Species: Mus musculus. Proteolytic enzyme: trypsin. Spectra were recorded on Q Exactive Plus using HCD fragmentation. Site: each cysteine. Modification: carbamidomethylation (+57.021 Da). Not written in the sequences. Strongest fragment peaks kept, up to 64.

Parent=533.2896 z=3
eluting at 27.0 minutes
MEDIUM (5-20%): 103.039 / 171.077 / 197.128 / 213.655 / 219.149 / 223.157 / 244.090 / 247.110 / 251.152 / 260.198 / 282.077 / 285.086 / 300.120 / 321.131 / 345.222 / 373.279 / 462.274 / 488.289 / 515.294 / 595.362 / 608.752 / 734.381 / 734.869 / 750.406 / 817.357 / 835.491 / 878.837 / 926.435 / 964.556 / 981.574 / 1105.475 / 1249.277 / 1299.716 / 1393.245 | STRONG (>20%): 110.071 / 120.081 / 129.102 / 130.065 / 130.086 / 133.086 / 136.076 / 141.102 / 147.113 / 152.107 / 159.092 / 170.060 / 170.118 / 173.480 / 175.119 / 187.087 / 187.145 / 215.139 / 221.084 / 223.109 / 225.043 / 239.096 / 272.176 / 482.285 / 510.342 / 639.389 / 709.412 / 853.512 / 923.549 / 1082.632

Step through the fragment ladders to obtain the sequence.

The 3+ precursor ion, m/z 533.2896, has neutral mass 1596.847 Da.

From a start of water plus a proton (19.018), the y ions read from the C-terminal end:
y1 147.113: +128.095 = K
y2 260.198: +113.085 = L/I
y3 373.279: +113.081 = L/I
y4 510.342: +137.063 = H
y5 639.389: +129.047 = E
y 853.512: +214.123 = possibly L/I + T
y 981.574: +128.062 = Q
y 1082.632: +101.058 = T
Remaining mass between the last y ion and MH+: 515.22 = an open gap

Sequence with mass gaps: [515.22]TQ[214.123]EHLLK. Leu and Ile weigh the same, so both are written L.

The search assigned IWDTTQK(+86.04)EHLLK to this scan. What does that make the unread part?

515.22: IWDT, 515.238 by calculation
214.123: K(+86.04), 214.132 by calculation
Calculated mass 1596.851 Da; observed 1596.847 Da.

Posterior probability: 0.90
Fragment annotation: 110.071: immonium H; 129.102: y1-H2O; 130.086: y1-NH3; 147.113: y1; 159.092: immonium W; 187.145: y3++; 260.198: y2; 272.176: a2; 373.279: y3; 482.285: y7-H2O++; 510.342: y4; 639.389: y5; 734.381: y11-NH3++; 835.491: y6-H2O; 853.512: y6; 964.556: y7-NH3; 981.574: y7; 1082.632: y8